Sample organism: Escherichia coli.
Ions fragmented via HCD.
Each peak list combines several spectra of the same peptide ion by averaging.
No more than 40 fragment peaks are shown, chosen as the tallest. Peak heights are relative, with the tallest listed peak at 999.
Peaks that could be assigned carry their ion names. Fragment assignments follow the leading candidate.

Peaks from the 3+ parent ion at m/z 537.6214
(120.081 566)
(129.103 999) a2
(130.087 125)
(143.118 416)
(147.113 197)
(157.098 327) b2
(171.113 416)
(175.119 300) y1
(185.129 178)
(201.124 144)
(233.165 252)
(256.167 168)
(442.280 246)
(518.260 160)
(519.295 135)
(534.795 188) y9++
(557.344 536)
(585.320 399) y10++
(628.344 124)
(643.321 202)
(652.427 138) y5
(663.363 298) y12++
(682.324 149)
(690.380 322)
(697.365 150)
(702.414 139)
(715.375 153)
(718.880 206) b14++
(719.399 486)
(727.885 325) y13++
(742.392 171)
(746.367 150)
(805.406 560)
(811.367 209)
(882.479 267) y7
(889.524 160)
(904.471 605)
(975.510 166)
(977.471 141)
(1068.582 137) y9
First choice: GVEGVTSVS[Formyl]DKLHVR
Estimated confidence: 95%
PTMs: formylation on S9
Formula: C68H115N21O24
Calculated mass: 1609.8424 Da
Intensity explained: 33%
Bonds covered: 7 of 14
Protein: Osmotically-inducible protein Y (osmY, P0AFH8)